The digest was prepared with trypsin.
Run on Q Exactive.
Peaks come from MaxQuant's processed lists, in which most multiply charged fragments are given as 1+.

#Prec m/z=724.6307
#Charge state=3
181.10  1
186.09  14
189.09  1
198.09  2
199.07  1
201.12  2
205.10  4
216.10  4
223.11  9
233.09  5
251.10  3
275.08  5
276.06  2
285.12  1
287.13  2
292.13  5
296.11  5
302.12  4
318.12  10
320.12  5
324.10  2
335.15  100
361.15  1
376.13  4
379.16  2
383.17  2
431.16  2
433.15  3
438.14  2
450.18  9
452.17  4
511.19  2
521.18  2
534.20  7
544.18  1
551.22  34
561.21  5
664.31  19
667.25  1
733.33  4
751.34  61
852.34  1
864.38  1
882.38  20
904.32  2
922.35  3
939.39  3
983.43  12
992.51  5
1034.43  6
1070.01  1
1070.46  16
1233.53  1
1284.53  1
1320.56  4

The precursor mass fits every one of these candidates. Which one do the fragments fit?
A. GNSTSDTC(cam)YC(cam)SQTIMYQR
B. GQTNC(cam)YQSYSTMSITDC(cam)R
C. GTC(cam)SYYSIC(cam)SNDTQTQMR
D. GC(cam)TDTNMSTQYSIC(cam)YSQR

The answer is B.

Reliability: 0.99
Interpreted peaks:
mz,ion
186.09,b2
189.09,ST internal
198.09,TN-H2O internal
201.12,SI internal
216.10,TN internal
223.11,SY-CO internal
233.09,SY-H2O internal
251.10,SY internal
275.08,NC(cam) internal
276.06,DC(cam) internal
287.13,b3
292.13,YQ internal
296.11,C(cam)Y-CO internal
318.12,y2-NH3
324.10,C(cam)Y internal
335.15,y2
361.15,YQS-H2O internal
376.13,TNC(cam) internal
379.16,YQS internal
383.17,b4-H2O
433.15,y3-NH3
438.14,NC(cam)Y internal
450.18,y3
534.20,y4-NH3
544.18,b5-NH3
551.22,y4
561.21,b5
664.31,y5
733.33,y6-H2O
751.34,y6
852.34,b7
864.38,y7-H2O
882.38,y7
983.43,y8
1070.46,y9
1233.53,y10
1320.56,y11